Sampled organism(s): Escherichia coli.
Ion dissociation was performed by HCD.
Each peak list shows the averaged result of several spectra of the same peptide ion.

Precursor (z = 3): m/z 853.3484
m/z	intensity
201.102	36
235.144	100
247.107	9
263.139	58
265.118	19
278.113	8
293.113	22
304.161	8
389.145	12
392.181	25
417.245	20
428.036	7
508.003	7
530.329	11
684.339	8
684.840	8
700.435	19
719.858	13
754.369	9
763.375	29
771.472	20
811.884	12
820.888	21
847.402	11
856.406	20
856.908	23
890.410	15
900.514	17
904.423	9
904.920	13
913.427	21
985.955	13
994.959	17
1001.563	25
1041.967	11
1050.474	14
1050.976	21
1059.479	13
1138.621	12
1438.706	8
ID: VYEY(ph)NADSAS(ph)C(cam)HTEAGLILER
Confidence in the match: 85%
Alternatives: VY(ph)EYNADSAS(ph)C(cam)HTEAGLILER (prob. 10%)
These differ only in where the modification sits.
Modified residues: phosphorylation on Y4, phosphorylation on S10 and carbamidomethylation on C11
Chemical formula: C102H158N28O43P2S
Calculated monoisotopic mass: 2557.0234 Da
Share of listed intensity explained: 68%
Bonds covered: 10 of 20
From protein: Bifunctional glutathionylspermidine synthetase/amidase (gss, P0AES0)
Residues: 328-348
Taxon: Escherichia coli
Residues the ladder does not order: V1-Y2, Y4-C11, G16-L17, E20-R21
Identified fragments, assuming the first: 235.144 [a2], 263.139 [b2], 265.118 [internal YE-CO], 293.113 [internal YE], 304.161 [y2], 392.181 [b3], 417.245 [y3], 530.329 [y4], 684.339 [y12-H3PO4++], 684.840 [y12-H3PO4++ 13C], 700.435 [y6], 719.858 [y13-H3PO4++], 763.375 [y14-H3PO4++], 771.472 [y7], 820.888 [y15-H3PO4++], 856.406 [y16-H3PO4++], 856.908 [y16-H3PO4++ 13C], 900.514 [y8], 913.427 [y17-H3PO4++], 1001.563 [y9], 1138.621 [y10], 1438.706 [y13-H3PO4]